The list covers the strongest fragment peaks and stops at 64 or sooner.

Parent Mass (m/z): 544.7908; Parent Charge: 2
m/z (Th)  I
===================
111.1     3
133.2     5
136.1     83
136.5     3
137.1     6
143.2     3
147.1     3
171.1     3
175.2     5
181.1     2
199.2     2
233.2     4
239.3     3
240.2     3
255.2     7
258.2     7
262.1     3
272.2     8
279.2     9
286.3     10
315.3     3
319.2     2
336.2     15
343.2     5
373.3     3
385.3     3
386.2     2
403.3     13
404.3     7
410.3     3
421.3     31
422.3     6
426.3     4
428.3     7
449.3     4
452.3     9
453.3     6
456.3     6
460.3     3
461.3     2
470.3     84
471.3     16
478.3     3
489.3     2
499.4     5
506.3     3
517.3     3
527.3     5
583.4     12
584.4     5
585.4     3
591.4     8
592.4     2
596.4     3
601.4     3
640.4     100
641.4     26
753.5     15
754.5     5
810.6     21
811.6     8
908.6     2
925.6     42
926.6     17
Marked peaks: 175.2 y1, 255.2 y2-NH3, 262.1 b2-NH3, 272.2 y2, 279.2 b2, 319.2 b3-NH3, 336.2 b3, 373.3 y3, 421.3 a4, 449.3 b4, 452.3 y4-H2O, 470.3 y4, 471.3 y4 M+1, 478.3 a5, 489.3 b5-NH3, 506.3 b5, 583.4 y5, 584.4 y5 M+1, 591.4 a6, 601.4 b6-H2O, 640.4 y6, 641.4 y6 M+1, 753.5 y7, 754.5 y7 M+1, 810.6 y8, 811.6 y8 M+1, 908.6 y9-NH3, 925.6 y9, 926.6 y9 M+1
Peptide call: YN(deam)GIGLPTPR 0.99
Modified residues: deamidation on N2
Elemental formula: C49H77N13O15
Monoisotopic mass: 1087.5662 Da
Intensity explained: 67%
Cleavages seen: 9 of 9
Source protein: Serine/arginine repetitive matrix protein 2 (Srrm2, Q8BTI8)
Taxon: Mus musculus
Precursor neutral mass: 1087.567 Da

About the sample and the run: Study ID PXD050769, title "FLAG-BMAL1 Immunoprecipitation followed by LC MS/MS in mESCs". Sample origin: Mus musculus. Conditions of this sample: strain: embryonic stem cells; material: nuclear extract; genotype: FLAG-BMAL1 expressing; treatment: anti-FLAG immunoprecipitation; extract: anti-FLAG pull-down, on-bead tryptic digest. Digestion of the proteins employed trypsin. Tandem mass spectra were obtained on LTQ Orbitrap by means of HCD fragmentation. Fragments were measured at unit resolution, so match them within 0.5 m/z.